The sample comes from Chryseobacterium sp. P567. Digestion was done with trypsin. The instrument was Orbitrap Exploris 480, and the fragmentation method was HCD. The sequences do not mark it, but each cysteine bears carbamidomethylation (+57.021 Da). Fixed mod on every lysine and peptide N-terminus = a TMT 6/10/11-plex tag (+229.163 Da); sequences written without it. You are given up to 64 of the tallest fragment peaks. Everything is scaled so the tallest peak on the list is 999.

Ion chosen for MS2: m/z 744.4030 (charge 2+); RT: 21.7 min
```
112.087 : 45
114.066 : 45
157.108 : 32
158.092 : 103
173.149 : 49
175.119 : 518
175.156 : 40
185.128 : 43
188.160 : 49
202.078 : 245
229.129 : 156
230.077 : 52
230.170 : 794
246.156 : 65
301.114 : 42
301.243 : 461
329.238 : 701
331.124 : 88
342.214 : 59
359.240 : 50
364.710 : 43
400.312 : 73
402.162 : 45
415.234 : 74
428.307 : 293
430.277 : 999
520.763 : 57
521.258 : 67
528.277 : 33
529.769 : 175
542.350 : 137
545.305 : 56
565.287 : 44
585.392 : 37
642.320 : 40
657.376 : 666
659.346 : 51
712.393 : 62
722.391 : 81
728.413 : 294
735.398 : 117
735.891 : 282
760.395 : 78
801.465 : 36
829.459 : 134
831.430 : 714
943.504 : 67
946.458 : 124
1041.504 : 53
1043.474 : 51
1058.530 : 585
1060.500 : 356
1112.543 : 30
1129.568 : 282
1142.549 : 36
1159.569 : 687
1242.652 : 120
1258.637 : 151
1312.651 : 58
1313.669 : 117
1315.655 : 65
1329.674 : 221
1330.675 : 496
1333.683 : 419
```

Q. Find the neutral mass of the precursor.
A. Neutral mass: 1486.791 Da; formula: (m/z − 1.00728) × 2.

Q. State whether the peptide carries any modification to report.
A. No, there is none to report.

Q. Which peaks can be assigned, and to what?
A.
112.087,R-NH3 immonium
157.108,y1-H2O
158.092,y1-NH3
175.119,y1
185.128,AL internal
229.129,y2-NH3
230.077,ND internal
230.170,intact tag
246.156,y2
301.114,NDA internal
301.243,a1
329.238,b1
331.124,TND internal
342.214,y3-NH3
359.240,y3
400.312,a2
402.162,NDAT internal
428.307,b2
430.277,y4
528.277,y5-NH3
542.350,b3
545.305,y5
642.320,y6-NH3
657.376,b4
659.346,y6
728.413,b5
735.398,precursor-H2O++
735.891,precursor-NH3++
760.395,y7
801.465,a6
829.459,b6
831.430,y8
943.504,b7
946.458,y9
1041.504,b8-NH3
1043.474,y10-NH3
1058.530,b8
1060.500,y10
1112.543,b9-NH3
1129.568,b9
1142.549,y11-NH3
1159.569,y11
1242.652,b10

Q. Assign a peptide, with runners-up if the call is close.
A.
1. VVNDATNDALAR: 0.99

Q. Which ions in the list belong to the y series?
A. y1, y2, y3, y4, y5, y6, y7, y8, y9, y10 and y11.

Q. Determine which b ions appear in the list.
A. b1, b2, b3, b4, b5, b6, b7, b8, b9 and b10.

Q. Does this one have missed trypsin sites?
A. Missed sites: 0.

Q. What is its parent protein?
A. Delta-aminolevulinic acid dehydratase (hemB, A0A411DJN0, Chryseobacterium indologenes), residues 138 to 149.